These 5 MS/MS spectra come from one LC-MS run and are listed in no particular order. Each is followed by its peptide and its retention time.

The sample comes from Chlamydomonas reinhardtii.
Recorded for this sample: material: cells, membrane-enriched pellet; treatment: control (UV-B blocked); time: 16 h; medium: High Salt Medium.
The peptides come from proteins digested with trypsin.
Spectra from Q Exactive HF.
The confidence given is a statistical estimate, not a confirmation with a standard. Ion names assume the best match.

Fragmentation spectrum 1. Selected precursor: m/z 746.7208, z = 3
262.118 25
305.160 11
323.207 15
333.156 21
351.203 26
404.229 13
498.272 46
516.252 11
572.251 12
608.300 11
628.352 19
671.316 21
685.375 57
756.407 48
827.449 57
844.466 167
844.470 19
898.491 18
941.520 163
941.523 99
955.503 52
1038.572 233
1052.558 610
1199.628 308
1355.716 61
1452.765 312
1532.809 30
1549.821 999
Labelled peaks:
b3	262.118
a4	305.160
b4	333.156
int. PPGV	351.203
int. PPGVF	498.272
y6	628.352
b8-H2O	671.316
y7	685.375
y8	756.407
y9	827.449
y10	898.491
y11	955.503
y12	1052.558
y13	1199.628
y15	1355.716
y16	1452.765
y17-NH3	1532.809
y17	1549.821
Best match: GFGAVEGAPPGVFPGAAAGPGGNKR [99%]
Elution time: 40.3 minutes

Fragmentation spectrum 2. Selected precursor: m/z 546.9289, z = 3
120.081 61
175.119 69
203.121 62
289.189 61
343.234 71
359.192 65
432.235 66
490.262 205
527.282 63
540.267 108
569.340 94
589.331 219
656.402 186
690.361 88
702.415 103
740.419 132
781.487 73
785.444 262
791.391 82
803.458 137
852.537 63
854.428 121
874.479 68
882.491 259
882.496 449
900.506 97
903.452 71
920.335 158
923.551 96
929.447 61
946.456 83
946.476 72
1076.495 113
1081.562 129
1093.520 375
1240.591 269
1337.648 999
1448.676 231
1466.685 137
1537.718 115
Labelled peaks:
imm. F	120.081
y1	175.119
y7	946.456
y8-NH3	1076.495
y8	1093.520
y9	1240.591
y10	1337.648
y11-H2O	1448.676
y11	1466.685
y12	1537.718
Best match: TAEPFFVEEERER [99%]
Another precursor seems to contribute: FAALMGAAAAAK/2 at m/z 546.80, with y3 289.189, y8 690.361, y10 874.479, b11 946.476
Elution time: 28.0 minutes

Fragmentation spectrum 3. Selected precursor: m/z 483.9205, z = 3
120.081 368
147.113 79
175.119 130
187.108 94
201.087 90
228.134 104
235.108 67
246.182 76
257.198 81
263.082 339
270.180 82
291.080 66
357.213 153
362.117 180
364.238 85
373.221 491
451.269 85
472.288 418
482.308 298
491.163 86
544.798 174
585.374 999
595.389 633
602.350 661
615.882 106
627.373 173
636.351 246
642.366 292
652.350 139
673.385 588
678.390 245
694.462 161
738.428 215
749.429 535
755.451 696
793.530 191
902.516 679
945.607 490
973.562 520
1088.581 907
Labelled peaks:
imm. F	120.081
y1	147.113
a2	235.108
y9++	544.798
y5	642.366
y6-NH3	738.428
y6	755.451
y7	902.516
y8	973.562
y9	1088.581
Best match: FDVDAFINRQPK [99%]
Elution time: 45.8 minutes

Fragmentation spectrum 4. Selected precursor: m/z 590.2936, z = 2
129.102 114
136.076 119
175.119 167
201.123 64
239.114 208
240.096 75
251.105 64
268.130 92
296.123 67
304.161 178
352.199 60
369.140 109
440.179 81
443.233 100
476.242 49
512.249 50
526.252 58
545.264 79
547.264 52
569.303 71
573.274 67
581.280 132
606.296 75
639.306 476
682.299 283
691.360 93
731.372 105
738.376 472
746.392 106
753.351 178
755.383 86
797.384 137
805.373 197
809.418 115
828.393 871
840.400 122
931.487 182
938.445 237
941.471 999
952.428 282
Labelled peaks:
imm. Y	136.076
y1	175.119
b2	239.114
y2	304.161
b3	352.199
y6	828.393
y7	941.471
Best match: THIFYVDER [98%]
Elution time: 18.1 minutes

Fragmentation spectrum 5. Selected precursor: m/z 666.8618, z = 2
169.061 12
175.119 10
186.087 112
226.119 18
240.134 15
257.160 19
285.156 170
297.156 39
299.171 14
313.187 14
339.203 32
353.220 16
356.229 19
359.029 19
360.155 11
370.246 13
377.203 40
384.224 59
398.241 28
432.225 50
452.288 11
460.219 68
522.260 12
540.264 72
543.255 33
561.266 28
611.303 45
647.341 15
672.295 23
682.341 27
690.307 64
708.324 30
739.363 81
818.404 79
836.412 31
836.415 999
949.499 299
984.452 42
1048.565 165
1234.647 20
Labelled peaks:
b2-NH3	169.061
b2	186.087
int. PGA	226.119
a3	257.160
b3	285.156
int. PGAA	297.156
int. NVV	313.187
int. LPGA	339.203
a4	356.229
y3	377.203
b4	384.224
int. PGAAY	460.219
y4-H2O	522.260
y4	540.264
int. PGAAYT	561.266
y5	611.303
y6	682.341
y7	739.363
y8-H2O	818.404
y8	836.415
y9	949.499
y10	1048.565
Best match: ANVVLPGAAYTEK [99%]
Elution time: 26.6 minutes